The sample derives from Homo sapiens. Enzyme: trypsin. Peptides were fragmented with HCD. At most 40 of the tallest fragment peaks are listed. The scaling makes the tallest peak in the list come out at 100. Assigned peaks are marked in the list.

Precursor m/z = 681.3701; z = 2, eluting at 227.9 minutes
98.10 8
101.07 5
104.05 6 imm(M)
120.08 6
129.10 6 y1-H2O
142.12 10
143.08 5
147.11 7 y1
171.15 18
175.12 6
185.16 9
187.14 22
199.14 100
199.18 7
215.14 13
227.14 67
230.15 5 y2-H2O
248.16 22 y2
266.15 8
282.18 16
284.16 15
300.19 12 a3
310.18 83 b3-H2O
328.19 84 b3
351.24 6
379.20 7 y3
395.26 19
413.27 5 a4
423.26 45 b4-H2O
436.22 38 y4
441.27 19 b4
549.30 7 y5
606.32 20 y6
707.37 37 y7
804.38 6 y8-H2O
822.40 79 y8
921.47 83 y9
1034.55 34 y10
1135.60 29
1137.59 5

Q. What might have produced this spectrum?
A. [Acetyl]-TLALVDTGIGMTK [99%]

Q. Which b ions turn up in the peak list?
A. b3 and b4.

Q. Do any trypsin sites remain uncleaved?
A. Missed cleavages: none.

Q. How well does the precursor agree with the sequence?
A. The calculated value is m/z 681.3709, and the resulting error is -1.1 ppm.

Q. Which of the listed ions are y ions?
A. y1, y2, y3, y4, y5, y6, y7, y8, y9 and y10.